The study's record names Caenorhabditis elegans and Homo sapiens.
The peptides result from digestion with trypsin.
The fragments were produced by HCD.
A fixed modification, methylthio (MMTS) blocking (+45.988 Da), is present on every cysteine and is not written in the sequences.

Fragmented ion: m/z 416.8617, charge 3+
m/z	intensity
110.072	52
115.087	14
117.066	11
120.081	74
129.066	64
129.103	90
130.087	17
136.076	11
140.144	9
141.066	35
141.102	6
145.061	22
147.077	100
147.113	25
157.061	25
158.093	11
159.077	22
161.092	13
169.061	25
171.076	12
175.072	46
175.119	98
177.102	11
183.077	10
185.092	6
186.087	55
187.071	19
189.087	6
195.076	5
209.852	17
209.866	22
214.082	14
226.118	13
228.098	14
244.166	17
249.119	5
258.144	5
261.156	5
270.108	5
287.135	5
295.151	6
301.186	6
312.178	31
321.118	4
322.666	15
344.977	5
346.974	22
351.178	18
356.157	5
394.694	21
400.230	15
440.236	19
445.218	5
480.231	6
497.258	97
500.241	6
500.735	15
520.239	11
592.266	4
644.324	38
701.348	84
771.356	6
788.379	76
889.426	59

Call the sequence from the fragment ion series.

Charge 3+ and m/z 416.8617 put the neutral mass of the precursor at 1247.563 Da.

The y-ion series, read from the C-terminus, with a start of 19.018 (water plus a proton):
y1 175.119: +156.101 = R
y2 312.178: +137.059 = H
y3 440.236: +128.058 = Q
y4 497.258: +57.022 = G
y5 644.324: +147.066 = F
y6 701.348: +57.024 = G
y7 788.379: +87.031 = S
y8 889.426: +101.047 = T
Spacing between the final y ion and MH+: 359.14 = a stretch that the mass alone does not identify

These singly charged ions give only part of the sequence: <gap 359.14>TSGFGQHR.

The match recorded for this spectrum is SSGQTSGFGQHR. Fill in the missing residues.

SSGQ accounts for the 359.14 gap (calc. 359.144).
Total: 1247.564 Da calculated, 1247.563 Da from the precursor.

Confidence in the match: very strong, 99%
What each peak is: y1 at 175.12, y2 at 312.18, y3 at 440.24, y4 at 497.26, y5 at 644.32, y5(2+) at 322.67, y6 at 701.35, y6(2+) at 351.18, y7 at 788.38, y7(2+) at 394.69, y8 at 889.43, y8(2+) at 445.22, b2 at 175.07, y1-NH3 at 158.09, y2-NH3 at 295.15, y4-NH3 at 480.23, y7-NH3 at 771.36, y9-H2O(2+) at 500.24, y9-NH3(2+) at 500.74, b2-H2O at 157.06, b3-H2O at 214.08, a2 at 147.08, int. SG-CO at 117.07, int. SG at 145.06, int. TS-CO at 161.09, int. TS-H2O at 171.08, int. GQ at 186.09, int. TS at 189.09, int. GQT at 287.14, imm(H) at 110.07, imm(F) at 120.08